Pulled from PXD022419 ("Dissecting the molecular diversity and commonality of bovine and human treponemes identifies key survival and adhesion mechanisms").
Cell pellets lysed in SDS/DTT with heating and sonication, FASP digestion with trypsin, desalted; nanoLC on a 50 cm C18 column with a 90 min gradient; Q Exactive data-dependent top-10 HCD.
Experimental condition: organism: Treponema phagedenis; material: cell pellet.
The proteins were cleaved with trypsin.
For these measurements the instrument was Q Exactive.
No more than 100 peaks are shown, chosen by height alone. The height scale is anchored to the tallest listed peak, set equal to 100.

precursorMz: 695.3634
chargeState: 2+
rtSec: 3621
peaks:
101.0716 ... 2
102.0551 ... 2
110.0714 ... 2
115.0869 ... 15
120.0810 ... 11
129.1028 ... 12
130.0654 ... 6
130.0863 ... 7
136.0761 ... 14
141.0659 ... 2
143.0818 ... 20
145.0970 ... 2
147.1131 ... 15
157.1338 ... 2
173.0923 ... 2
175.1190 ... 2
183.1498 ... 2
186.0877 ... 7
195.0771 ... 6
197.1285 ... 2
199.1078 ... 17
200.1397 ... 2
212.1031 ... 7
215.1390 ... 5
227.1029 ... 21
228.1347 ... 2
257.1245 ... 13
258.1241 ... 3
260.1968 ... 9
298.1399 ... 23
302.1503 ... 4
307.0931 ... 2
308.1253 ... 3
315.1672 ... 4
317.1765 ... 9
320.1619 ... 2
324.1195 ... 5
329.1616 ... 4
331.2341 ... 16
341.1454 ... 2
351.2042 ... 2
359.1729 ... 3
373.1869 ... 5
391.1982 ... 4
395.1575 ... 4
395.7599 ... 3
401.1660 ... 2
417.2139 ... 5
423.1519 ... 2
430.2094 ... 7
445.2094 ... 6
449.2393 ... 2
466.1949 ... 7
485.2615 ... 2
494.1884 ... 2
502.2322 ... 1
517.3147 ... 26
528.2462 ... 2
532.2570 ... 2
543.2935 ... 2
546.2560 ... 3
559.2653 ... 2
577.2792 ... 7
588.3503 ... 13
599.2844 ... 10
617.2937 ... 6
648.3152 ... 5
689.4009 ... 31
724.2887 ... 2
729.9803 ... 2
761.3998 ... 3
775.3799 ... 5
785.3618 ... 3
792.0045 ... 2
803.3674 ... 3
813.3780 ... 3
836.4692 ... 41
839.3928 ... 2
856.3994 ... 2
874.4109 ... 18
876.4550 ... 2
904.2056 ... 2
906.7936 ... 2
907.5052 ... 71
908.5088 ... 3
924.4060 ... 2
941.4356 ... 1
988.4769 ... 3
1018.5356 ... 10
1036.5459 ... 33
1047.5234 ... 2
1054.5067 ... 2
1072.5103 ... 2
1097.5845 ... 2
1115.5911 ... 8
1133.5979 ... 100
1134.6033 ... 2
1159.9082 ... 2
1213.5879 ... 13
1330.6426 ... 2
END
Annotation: 102.0551 [imm E]; 115.0869 [a2]; 120.0810 [imm F]; 129.1028 [y1-H2O]; 130.0863 [y1-NH3]; 143.0818 [b2]; 145.0970 [int. TA-CO]; 147.1131 [y1]; 173.0923 [int. TA]; 186.0877 [int. AN]; 199.1078 [int. PE-CO]; 212.1031 [int. NP]; 227.1029 [int. PE]; 257.1245 [b3]; 258.1241 [int. AW]; 260.1968 [y2]; 298.1399 [int. PEA]; 302.1503 [int. AFT-H2O]; 320.1619 [int. AFT]; 329.1616 [int. AWA]; 331.2341 [y3]; 341.1454 [int. NPE]; 359.1729 [int. TAW]; 391.1982 [int. AFTA]; 430.2094 [int. TAWA]; 445.2094 [int. PEAF]; 466.1949 [b5-NH3]; 517.3147 [y4]; 546.2560 [int. PEAFT]; 588.3503 [y5]; 617.2937 [int. PEAFTA]; 689.4009 [y6]; 836.4692 [y7]; 907.5052 [y8]; 908.5088 [y8 13C]; 1018.5356 [y9-H2O]; 1036.5459 [y9]; 1115.5911 [y10-H2O]; 1133.5979 [y10]; 1134.6033 [y10 13C]
Top candidate: AANPEAFTAWALK (99%)
Mods: none | Elemental formula: C65H96N16O18 | Error: +2.4 ppm | Measured neutral mass: 1388.712 Da